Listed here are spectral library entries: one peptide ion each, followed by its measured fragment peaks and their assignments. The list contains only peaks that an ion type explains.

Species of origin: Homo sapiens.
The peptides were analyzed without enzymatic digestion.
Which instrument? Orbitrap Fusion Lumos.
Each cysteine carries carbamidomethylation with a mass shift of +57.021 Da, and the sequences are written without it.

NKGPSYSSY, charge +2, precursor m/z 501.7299
(136.076,70%) "immonium Y"
(182.081,100%) "y1"
(226.118,14%) "b2-NH3"
(251.102,9%) "y2-H2O"
(269.113,61%) "y2"
(405.177,9%) "int. GPSY"
(484.253,9%) "b5"
(630.291,12%) "b6-NH3"
(647.314,28%) "b6"
(716.337,18%) "b7-H2O"
(734.346,39%) "b7"
(760.317,10%) "y7"
(803.366,29%) "b8-H2O"
(821.377,55%) "b8"
Estimated confidence: almost certain, 98%